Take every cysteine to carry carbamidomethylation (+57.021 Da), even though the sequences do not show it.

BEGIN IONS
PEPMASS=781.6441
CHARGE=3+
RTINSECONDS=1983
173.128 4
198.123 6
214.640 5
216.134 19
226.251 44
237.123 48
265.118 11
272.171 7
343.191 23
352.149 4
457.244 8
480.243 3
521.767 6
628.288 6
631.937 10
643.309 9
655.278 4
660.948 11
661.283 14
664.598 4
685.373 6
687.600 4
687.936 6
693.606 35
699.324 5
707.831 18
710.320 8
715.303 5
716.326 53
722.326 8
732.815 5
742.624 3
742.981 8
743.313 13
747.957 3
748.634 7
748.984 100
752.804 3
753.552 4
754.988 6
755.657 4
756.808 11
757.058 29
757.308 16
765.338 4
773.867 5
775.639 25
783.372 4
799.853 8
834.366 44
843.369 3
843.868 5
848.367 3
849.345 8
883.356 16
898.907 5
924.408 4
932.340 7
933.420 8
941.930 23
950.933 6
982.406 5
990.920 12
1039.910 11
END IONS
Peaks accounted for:
y2+ +PR: 272.171
y3++ +R: 214.640
y5+ +QE: 685.373
y5++: 343.191
y7++ +LD: 457.244
y8++ +E: 521.767
y10++ +NE: 643.309
y11++ +E: 707.831
y12++ +D: 765.338
y14++ +S[Phospho]S[Phospho]: 932.340
y15+++ +K: 664.598
y16++ +S: 1039.910
y16+++: 693.606
y17+++ +Y: 747.957
b2+ +TY: 265.118
b3+ +S: 352.149
b4+ +K: 480.243
y6-NH3+: 783.372
y13-H3PO4++: 799.853
y14-H3PO4++: 883.356
y16-H3PO4++: 990.920
a2+: 237.123
parent-H3PO4+++: 748.984
parent-H2O+++: 775.639
int. SK-H2O: 198.123
int. SK: 216.134
Hits: {"TYSKS[Phospho]S[Phospho]DENEELDQERPR": "very high"}
Mods: phosphorylation on S5 and phosphorylation on S6
Formula: C88H141N27O44P2
Calculated monoisotopic mass: 2341.9101 Da
Bonds covered: 12 of 17
Source protein: Calmodulin binding protein PICBP (PICBP, A0A1P8BH59)
Protein positions: 80-97
Residues whose order the peaks leave open: N9-E10, L12-D13, Q14-E15, P17-R18

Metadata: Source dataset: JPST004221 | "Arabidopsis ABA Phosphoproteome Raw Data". The sample was sourced from Arabidopsis thaliana. Protein cleavage by trypsin. Run on Q Exactive, fragmented with HCD.